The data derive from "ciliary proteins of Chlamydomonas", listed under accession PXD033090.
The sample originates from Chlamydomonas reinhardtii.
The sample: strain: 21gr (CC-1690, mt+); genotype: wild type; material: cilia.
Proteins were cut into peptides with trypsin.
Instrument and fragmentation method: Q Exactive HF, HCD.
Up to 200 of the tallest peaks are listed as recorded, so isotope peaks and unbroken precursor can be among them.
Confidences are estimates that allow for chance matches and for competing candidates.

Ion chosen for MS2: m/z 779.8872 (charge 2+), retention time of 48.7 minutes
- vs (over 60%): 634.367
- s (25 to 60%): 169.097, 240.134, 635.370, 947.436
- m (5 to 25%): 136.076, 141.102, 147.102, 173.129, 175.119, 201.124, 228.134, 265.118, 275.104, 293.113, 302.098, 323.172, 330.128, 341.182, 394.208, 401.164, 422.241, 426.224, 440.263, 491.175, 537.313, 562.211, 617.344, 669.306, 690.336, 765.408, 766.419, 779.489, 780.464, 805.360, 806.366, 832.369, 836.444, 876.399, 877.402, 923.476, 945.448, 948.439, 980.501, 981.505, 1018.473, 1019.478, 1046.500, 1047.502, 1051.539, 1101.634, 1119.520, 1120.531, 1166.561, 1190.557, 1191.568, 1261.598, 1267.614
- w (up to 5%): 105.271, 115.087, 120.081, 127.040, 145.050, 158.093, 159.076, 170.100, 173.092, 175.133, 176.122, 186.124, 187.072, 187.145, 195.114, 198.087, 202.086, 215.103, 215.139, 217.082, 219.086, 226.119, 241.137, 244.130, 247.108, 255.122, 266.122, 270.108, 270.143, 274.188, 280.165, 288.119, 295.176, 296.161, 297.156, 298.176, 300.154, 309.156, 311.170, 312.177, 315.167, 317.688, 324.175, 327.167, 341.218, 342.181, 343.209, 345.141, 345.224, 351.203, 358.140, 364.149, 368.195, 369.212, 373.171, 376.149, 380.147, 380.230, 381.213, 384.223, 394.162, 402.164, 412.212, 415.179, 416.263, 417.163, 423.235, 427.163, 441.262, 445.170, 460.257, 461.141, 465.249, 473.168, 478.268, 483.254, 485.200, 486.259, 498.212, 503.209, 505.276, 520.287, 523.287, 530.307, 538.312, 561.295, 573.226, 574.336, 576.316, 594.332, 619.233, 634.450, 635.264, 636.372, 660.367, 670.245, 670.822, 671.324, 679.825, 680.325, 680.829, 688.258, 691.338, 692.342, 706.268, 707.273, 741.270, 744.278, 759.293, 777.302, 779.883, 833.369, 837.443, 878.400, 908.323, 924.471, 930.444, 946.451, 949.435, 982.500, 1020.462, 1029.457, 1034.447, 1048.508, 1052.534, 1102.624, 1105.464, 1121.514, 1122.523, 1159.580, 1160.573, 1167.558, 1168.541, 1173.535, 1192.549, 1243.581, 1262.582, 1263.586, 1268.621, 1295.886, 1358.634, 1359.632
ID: SLPAATAAADC[+57.0215]NAAVR
Match probability: 99%
Runners-up: none close
Modifications: carbamidomethylation on C11; Molecular formula: C63H107N21O23S; Precursor error: +1.9 ppm; Residues whose order the peaks leave open: S1-L2
Peak assignments: 240.13 PAA internal, 947.44 y9, 1018.47 y10, 1119.52 y11, 876.40 y8, 175.12 y1, 805.36 y7, 173.13 a2, 1019.48 y10 M+1, 948.44 y9 M+1, 1190.56 y12, 690.34 y6, 1120.53 y11 M+1, 877.40 y8 M+1, 341.18 PAAT internal, 1191.57 y12 M+1, 806.37 y7 M+1, 1261.60 y13, 422.24 b5-H2O, 201.12 b2, 679.83 y14^2+, 670.82 y14-H2O^2+, 680.33 y14^2+ M+1, 351.20 b4-H2O, 345.22 y3, 691.34 y6 M+1, 680.83 y14^2+ M+2, 483.25 PAATAA internal, 671.32 y14-H2O^2+ M+1, 949.44 y9 M+2, 298.18 b3, 878.40 y8 M+2, 692.34 y6 M+2, 416.26 y4, 241.14 PAA internal M+1, 226.12 AAT-H2O internal, 244.13 AAT internal, 274.19 y2, 341.22 a4, 523.29 b6-H2O, 158.09 y1-NH3, 315.17 AATA internal, 779.88 parent^2+, 369.21 b4, 280.17 b3-H2O, 1173.54 y12-NH3, 530.31 y5, 1243.58 y13-H2O, 176.12 y1 M+1